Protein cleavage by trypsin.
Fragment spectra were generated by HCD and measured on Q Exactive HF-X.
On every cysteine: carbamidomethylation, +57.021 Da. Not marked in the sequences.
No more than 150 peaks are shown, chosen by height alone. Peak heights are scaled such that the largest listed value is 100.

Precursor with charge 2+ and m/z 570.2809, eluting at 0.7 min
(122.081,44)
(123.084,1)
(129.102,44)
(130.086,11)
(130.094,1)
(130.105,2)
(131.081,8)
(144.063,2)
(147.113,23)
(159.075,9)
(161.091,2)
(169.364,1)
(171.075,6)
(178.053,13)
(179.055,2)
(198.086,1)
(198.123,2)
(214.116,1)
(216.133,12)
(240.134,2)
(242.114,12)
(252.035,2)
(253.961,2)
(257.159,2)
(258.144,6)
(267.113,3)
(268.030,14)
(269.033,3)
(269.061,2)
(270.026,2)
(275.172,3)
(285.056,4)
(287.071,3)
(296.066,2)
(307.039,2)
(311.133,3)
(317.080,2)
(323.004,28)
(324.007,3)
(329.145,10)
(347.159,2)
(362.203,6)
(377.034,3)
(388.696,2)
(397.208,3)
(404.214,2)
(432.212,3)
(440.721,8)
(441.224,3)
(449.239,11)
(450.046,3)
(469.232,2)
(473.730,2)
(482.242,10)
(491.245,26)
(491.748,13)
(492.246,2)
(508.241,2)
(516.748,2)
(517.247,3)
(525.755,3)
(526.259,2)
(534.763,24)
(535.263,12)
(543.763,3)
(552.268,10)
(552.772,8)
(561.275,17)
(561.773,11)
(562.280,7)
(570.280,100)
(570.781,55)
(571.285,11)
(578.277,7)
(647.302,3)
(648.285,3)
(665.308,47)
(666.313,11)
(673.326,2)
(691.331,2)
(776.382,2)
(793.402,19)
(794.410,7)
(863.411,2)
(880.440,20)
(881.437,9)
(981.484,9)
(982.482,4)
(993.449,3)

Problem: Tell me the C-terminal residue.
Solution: K = lysine.

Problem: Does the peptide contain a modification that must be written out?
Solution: No modifications to list.

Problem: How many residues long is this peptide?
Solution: It contains 11 residues.

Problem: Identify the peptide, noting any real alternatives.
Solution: ASTSKSESSQK, 0.99

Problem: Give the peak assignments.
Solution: {"129.102": "y1-H2O+", "130.086": "y1-NH3+", "130.105": "y1-H2O+ isotope", "131.081": "a2+", "147.113": "y1+", "159.075": "b2+", "198.123": "internal-SK-H2O", "216.133": "internal-SK", "242.114": "b3-H2O+", "257.159": "y2-H2O+", "258.144": "y2-NH3+", "275.172": "y2+", "329.145": "b4-H2O+", "347.159": "b4+", "362.203": "y3+", "388.696": "y7-NH3++", "397.208": "y7++", "404.214": "internal-STSK", "432.212": "y4-NH3+", "440.721": "y8++", "441.224": "y8++ isotope", "449.239": "y4+", "482.242": "y9-H2O++", "491.245": "y9++", "491.748": "y9++ isotope", "492.246": "y9++ 2nd isotope", "525.755": "y10-H2O++", "526.259": "y10-H2O++ isotope", "534.763": "y10++", "535.263": "y10++ isotope", "561.275": "prec-H2O++", "561.773": "prec-H2O++ isotope", "570.280": "prec++", "570.781": "prec++ isotope", "571.285": "prec++ 2nd isotope", "578.277": "y5+", "647.302": "y6-H2O+", "648.285": "y6-NH3+", "665.308": "y6+", "666.313": "y6+ isotope", "691.331": "b7+", "776.382": "y7-NH3+", "793.402": "y7+", "794.410": "y7+ isotope", "863.411": "y8-NH3+", "880.440": "y8+", "881.437": "y8+ isotope", "981.484": "y9+", "982.482": "y9+ isotope", "993.449": "b10+"}

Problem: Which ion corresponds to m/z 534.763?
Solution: Identity of m/z 534.763: y10++ - the last 10 residues (STSKSESSQK), charge 2+.

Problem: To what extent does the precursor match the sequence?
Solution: With a calculated m/z of 570.2806, the error comes to +0.6 ppm.